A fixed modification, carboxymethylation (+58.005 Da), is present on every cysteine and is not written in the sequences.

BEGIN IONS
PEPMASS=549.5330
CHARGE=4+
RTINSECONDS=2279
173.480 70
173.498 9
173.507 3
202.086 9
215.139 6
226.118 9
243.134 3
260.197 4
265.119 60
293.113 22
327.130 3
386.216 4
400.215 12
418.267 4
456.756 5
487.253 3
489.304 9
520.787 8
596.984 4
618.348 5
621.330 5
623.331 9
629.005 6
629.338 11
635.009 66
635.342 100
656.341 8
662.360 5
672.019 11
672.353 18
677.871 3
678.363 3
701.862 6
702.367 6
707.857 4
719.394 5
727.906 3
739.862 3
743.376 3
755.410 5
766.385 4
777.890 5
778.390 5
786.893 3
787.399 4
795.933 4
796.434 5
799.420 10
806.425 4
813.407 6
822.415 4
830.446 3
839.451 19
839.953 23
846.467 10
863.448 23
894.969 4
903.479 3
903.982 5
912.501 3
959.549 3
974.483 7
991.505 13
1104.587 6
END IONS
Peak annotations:
  260.197 y2
  418.267 y4
  489.304 y5
  618.348 y6
  719.394 y7
  806.425 y8
  863.448 y9
  991.505 y10
  1104.587 y11
  621.330 y12^2
  677.871 y13^2
  795.933 y15^2
  839.451 y16^2
  903.479 y17^2
  635.009 y18^3
  293.113 b2
  702.367 y7-NH3
  974.483 y10-NH3
  487.253 y10-H2O^2
  830.446 y16-H2O^2
  894.969 y17-NH3^2
  265.119 a2
  662.360 internal PQSHVL
  635.342 y18^3 iso1
  796.434 y15^2 iso1
  839.953 y16^2 iso1
  903.982 y17^2 iso1
Top candidate: YEPQSHVLHIQGSTEASAIK
Posterior probability: 99%
Other candidates: -
Formula: C96H151N27O32 | Precursor mass error: +0.5 ppm | Matched intensity: 59% | Bonds covered: 15 of 19 | Precursor neutral mass: 2194.103 Da

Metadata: The sample was sourced from Sus scrofa. Sample conditions: material: vocal fold; treatment: decellularized. Protease for the digest: trypsin. Instrument: Orbitrap Fusion.